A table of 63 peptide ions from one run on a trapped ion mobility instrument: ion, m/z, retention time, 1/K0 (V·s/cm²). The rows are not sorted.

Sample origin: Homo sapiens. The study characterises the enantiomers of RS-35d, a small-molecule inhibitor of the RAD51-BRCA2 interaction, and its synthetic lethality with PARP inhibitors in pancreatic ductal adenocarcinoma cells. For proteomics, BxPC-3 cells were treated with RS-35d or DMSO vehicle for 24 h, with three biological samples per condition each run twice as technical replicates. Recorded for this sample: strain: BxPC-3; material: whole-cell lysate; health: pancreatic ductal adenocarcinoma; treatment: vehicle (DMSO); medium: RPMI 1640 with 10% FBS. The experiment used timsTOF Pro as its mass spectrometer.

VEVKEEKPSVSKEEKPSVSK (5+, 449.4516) RT 14.6 min; 1/K0 = 0.812
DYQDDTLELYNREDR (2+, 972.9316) RT 31.3 min; 1/K0 = 1.133
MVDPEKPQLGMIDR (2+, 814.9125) RT 26.5 min; 1/K0 = 1.072
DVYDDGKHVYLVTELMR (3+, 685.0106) RT 40.8 min; 1/K0 = 0.919
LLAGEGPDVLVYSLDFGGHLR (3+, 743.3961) RT 51.6 min; 1/K0 = 1.031
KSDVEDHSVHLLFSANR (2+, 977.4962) RT 26.5 min; 1/K0 = 1.155
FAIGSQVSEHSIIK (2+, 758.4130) RT 30.8 min; 1/K0 = 1.084
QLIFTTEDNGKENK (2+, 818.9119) RT 23.2 min; 1/K0 = 1.079
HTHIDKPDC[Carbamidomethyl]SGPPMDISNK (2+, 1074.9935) RT 19.3 min; 1/K0 = 1.165
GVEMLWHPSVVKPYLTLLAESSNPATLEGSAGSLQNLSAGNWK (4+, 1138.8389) RT 57.3 min; 1/K0 = 1.299
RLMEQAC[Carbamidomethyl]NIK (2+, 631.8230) RT 17.1 min; 1/K0 = 0.945
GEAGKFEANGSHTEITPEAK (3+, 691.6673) RT 18.6 min; 1/K0 = 0.976
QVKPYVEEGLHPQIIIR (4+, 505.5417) RT 32.3 min; 1/K0 = 0.891
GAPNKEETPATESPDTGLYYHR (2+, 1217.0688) RT 21.2 min; 1/K0 = 1.209
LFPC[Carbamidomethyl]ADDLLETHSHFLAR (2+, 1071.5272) RT 41.0 min; 1/K0 = 1.281
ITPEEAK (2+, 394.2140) RT 8.3 min; 1/K0 = 0.754
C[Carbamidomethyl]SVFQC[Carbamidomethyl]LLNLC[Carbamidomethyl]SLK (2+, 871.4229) RT 54.4 min; 1/K0 = 1.123
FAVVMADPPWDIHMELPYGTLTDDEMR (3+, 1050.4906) RT 57.2 min; 1/K0 = 1.064
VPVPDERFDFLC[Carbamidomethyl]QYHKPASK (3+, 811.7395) RT 33.3 min; 1/K0 = 0.991
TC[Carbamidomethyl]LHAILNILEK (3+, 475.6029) RT 41.3 min; 1/K0 = 0.866
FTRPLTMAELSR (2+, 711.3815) RT 29.3 min; 1/K0 = 1.019
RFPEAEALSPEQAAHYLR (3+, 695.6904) RT 34.9 min; 1/K0 = 1.008
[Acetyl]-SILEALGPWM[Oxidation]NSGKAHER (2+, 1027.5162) RT 40.1 min; 1/K0 = 1.198
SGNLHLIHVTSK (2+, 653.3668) RT 18.3 min; 1/K0 = 0.975
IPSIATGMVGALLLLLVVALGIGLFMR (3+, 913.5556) RT 59.2 min; 1/K0 = 1.169
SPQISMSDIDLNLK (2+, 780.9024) RT 42.0 min; 1/K0 = 1.058
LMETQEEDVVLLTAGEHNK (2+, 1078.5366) RT 36.3 min; 1/K0 = 1.255
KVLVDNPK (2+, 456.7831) RT 9.9 min; 1/K0 = 0.817
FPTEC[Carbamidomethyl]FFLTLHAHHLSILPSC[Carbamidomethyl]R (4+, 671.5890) RT 44.4 min; 1/K0 = 0.926
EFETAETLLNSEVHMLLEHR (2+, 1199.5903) RT 53.9 min; 1/K0 = 1.337
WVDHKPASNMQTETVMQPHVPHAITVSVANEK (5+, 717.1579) RT 30.4 min; 1/K0 = 0.983
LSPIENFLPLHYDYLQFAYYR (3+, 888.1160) RT 57.5 min; 1/K0 = 0.992
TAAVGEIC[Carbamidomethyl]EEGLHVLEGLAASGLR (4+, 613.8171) RT 57.4 min; 1/K0 = 0.890
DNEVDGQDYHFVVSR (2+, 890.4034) RT 29.8 min; 1/K0 = 1.086
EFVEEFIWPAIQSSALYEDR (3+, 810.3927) RT 58.8 min; 1/K0 = 0.943
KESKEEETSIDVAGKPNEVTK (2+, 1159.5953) RT 17.4 min; 1/K0 = 1.188
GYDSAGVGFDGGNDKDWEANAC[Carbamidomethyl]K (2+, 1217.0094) RT 29.8 min; 1/K0 = 1.209
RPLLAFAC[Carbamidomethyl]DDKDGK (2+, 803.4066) RT 24.5 min; 1/K0 = 1.045
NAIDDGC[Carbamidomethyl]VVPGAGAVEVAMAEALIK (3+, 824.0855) RT 58.8 min; 1/K0 = 1.092
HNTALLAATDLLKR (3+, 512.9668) RT 33.1 min; 1/K0 = 0.847
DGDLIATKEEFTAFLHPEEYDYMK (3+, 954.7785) RT 48.4 min; 1/K0 = 1.158
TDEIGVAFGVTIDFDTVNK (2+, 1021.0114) RT 58.7 min; 1/K0 = 1.184
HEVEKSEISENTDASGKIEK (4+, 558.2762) RT 15.6 min; 1/K0 = 0.873
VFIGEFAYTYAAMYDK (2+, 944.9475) RT 58.6 min; 1/K0 = 1.166
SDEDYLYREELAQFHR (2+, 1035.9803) RT 34.6 min; 1/K0 = 1.176
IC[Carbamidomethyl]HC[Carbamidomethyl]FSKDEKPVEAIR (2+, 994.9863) RT 19.1 min; 1/K0 = 1.170
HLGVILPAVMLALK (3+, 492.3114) RT 51.0 min; 1/K0 = 0.845
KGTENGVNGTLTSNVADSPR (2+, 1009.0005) RT 21.5 min; 1/K0 = 1.192
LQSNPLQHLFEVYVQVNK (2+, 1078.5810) RT 51.4 min; 1/K0 = 1.253
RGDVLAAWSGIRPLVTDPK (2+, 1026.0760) RT 39.8 min; 1/K0 = 1.244
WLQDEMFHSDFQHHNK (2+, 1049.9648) RT 29.4 min; 1/K0 = 1.191
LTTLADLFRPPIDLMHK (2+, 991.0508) RT 51.3 min; 1/K0 = 1.241
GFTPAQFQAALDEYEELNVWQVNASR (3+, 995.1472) RT 58.3 min; 1/K0 = 1.058
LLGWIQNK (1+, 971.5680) RT 33.9 min; 1/K0 = 1.226
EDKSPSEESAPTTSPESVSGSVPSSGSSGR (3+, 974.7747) RT 23.3 min; 1/K0 = 0.992
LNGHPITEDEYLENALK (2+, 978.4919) RT 35.2 min; 1/K0 = 1.179
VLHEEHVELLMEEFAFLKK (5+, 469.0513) RT 46.4 min; 1/K0 = 0.801
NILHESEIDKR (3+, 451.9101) RT 17.1 min; 1/K0 = 0.739
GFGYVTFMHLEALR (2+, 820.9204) RT 45.7 min; 1/K0 = 1.114
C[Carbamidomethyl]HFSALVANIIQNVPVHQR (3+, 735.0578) RT 43.1 min; 1/K0 = 0.992
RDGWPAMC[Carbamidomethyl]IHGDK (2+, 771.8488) RT 23.6 min; 1/K0 = 0.998
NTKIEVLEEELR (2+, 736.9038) RT 32.9 min; 1/K0 = 1.019
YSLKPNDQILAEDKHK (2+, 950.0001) RT 21.5 min; 1/K0 = 1.112